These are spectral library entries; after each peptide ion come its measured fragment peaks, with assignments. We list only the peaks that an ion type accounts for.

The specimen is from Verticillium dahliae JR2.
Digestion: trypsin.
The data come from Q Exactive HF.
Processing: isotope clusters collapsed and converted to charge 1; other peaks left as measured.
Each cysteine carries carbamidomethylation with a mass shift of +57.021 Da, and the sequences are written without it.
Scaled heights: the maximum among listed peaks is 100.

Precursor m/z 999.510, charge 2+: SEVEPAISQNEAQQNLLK
141.102 = 4.1 int(PA-CO)
147.112 = 5.0 y1
169.097 = 18.0 int(PA)
189.087 = 7.3 a2
201.124 = 2.2 int(IS)
217.082 = 32.8 b2
229.118 = 9.9 int(EV)
260.198 = 5.3 y2
282.181 = 10.6 int(PAI)
298.141 = 4.8 b3-H2O
316.151 = 23.0 b3
369.213 = 3.8 int(PAIS)
373.281 = 3.4 y3
417.197 = 3.2 a4
427.181 = 2.8 b4-H2O
445.194 = 10.1 b4
487.326 = 6.1 y4
497.271 = 3.0 int(PAISQ)
542.248 = 1.1 b5
595.275 = 1.6 b6-H2O
598.361 = 2.7 y5-NH3
613.278 = 5.7 b6
615.381 = 5.6 y5
698.367 = 2.6 a7
726.369 = 6.0 b7
743.441 = 5.5 y6
768.904 = 6.1 y14-NH3(2+)
814.478 = 12.5 y7
943.520 = 5.8 y8
1057.561 = 15.0 y9
1168.594 = 3.9 y10-NH3
1185.616 = 8.1 y10
1254.635 = 1.3 y11-H2O
1255.624 = 5.4 y11-NH3
1272.654 = 62.0 y11
1385.733 = 14.0 y12
1456.772 = 4.3 y13
1536.788 = 3.4 y14-NH3
1553.829 = 100.0 y14
1682.854 = 1.5 y15
Conf.: confident, 99%